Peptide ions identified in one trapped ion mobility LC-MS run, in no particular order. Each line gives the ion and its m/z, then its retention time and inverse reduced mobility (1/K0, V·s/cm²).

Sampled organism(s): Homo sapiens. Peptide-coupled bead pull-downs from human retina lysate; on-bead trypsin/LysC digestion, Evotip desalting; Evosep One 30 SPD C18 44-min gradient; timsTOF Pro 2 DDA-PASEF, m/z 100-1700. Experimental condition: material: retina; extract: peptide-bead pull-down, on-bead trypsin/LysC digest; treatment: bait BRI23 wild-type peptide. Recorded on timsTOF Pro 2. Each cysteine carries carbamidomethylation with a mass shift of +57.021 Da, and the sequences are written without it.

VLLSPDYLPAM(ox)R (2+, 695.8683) RT 31.4 min; 1/K0 = 0.999
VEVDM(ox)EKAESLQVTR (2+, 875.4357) RT 22.8 min; 1/K0 = 1.112
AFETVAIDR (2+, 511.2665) RT 20.1 min; 1/K0 = 0.855
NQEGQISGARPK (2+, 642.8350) RT 6.5 min; 1/K0 = 0.941
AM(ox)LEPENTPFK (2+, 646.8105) RT 20.2 min; 1/K0 = 0.944
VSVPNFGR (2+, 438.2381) RT 21.1 min; 1/K0 = 0.779
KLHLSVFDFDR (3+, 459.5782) RT 31.8 min; 1/K0 = 0.769
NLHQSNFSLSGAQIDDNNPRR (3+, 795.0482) RT 19.5 min; 1/K0 = 1.041
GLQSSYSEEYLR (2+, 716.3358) RT 22.2 min; 1/K0 = 1.019
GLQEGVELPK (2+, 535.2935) RT 20.7 min; 1/K0 = 0.858
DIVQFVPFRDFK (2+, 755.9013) RT 38.5 min; 1/K0 = 1.080
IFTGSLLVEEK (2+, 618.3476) RT 30.8 min; 1/K0 = 0.961
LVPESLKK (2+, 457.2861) RT 10.1 min; 1/K0 = 0.804
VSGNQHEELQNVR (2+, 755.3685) RT 9.0 min; 1/K0 = 0.987
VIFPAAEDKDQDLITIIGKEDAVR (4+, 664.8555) RT 36.9 min; 1/K0 = 0.973
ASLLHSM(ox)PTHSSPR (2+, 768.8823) RT 8.3 min; 1/K0 = 1.093
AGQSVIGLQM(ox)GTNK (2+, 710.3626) RT 16.1 min; 1/K0 = 0.982
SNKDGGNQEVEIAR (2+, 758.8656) RT 9.0 min; 1/K0 = 0.992
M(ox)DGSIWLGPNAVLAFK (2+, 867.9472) RT 41.7 min; 1/K0 = 1.116
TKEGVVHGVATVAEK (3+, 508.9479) RT 10.2 min; 1/K0 = 0.824
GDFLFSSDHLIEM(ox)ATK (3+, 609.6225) RT 38.5 min; 1/K0 = 0.856
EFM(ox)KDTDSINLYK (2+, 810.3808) RT 24.2 min; 1/K0 = 1.088
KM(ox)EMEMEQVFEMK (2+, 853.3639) RT 30.3 min; 1/K0 = 1.090
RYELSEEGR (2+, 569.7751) RT 9.3 min; 1/K0 = 0.893
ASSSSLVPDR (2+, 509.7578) RT 11.8 min; 1/K0 = 0.827
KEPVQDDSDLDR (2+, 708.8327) RT 8.4 min; 1/K0 = 0.957
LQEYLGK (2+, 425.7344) RT 13.0 min; 1/K0 = 0.799
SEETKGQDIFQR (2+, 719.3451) RT 13.5 min; 1/K0 = 0.982
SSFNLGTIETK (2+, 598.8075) RT 26.1 min; 1/K0 = 0.908
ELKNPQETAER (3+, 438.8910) RT 6.9 min; 1/K0 = 0.801
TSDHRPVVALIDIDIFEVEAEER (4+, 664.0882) RT 42.2 min; 1/K0 = 0.956
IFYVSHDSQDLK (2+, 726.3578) RT 17.6 min; 1/K0 = 1.038
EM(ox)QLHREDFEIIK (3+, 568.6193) RT 25.2 min; 1/K0 = 0.856
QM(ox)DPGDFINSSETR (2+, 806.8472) RT 20.0 min; 1/K0 = 1.024
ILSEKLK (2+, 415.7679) RT 11.3 min; 1/K0 = 0.773
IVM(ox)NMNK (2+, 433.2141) RT 12.3 min; 1/K0 = 0.763
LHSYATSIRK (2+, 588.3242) RT 7.7 min; 1/K0 = 0.912
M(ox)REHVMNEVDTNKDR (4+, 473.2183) RT 6.8 min; 1/K0 = 0.781
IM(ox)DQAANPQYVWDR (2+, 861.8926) RT 25.1 min; 1/K0 = 1.088
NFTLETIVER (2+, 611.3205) RT 34.3 min; 1/K0 = 0.919
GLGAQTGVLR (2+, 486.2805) RT 15.8 min; 1/K0 = 0.818
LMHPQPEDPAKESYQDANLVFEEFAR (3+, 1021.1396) RT 38.4 min; 1/K0 = 1.067
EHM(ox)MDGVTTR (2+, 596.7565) RT 10.2 min; 1/K0 = 0.882
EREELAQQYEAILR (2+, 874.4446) RT 30.2 min; 1/K0 = 1.130
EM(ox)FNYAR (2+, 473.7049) RT 12.7 min; 1/K0 = 0.829
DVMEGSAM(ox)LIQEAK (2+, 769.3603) RT 31.9 min; 1/K0 = 1.062
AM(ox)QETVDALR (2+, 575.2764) RT 17.5 min; 1/K0 = 0.889
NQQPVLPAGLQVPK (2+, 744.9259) RT 31.1 min; 1/K0 = 1.016
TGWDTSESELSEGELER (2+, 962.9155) RT 27.1 min; 1/K0 = 1.130
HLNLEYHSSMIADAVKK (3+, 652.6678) RT 22.2 min; 1/K0 = 0.947
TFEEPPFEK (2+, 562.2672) RT 21.8 min; 1/K0 = 0.853
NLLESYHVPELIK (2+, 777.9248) RT 34.6 min; 1/K0 = 1.119
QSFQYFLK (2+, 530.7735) RT 30.9 min; 1/K0 = 0.893
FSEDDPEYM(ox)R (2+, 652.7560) RT 16.9 min; 1/K0 = 0.935
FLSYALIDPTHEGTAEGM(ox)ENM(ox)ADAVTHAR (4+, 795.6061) RT 38.3 min; 1/K0 = 1.024
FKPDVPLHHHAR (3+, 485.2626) RT 8.8 min; 1/K0 = 0.809
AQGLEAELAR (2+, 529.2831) RT 19.4 min; 1/K0 = 0.870
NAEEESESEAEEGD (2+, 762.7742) RT 7.9 min; 1/K0 = 0.961
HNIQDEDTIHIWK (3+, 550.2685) RT 21.8 min; 1/K0 = 0.845